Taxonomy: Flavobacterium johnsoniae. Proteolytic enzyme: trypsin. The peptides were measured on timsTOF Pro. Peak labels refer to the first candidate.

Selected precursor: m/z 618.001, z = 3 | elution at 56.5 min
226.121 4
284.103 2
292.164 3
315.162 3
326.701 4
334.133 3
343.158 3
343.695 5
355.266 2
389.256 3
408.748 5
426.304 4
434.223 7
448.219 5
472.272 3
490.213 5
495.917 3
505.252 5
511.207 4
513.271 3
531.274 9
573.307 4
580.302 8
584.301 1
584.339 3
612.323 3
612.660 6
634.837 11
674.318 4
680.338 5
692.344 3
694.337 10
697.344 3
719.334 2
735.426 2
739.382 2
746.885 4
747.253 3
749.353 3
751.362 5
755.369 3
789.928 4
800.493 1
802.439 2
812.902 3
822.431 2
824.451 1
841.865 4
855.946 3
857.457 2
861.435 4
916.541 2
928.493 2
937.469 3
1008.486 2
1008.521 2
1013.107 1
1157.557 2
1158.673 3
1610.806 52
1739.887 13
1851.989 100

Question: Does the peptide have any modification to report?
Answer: None.

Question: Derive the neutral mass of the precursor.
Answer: The m/z less the proton mass (1.00728), all multiplied by 3, is 1850.981 Da.

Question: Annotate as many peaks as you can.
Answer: y4 (434.22), y5 +P (531.27), y6 +Y (694.34), y7 +K (822.43), y8 +D (937.47), y9 +A (1008.49), y11++ +FI (634.84), y12++ +D (692.34), y13++ +N (749.35), y14 +L (1610.81), y15+++ +K (580.30), b3 +IKL (355.27), b5 +ND (584.34), b10 (1158.67), y5-H2O (513.27), y15-NH3++ (861.44), precursor-NH3+++ (612.32), precursor (1851.99), int(LND) (343.16), precursor-NH3+++ M+1 (612.66)

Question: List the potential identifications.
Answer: IKLNDFIADKYPGTEK [99%]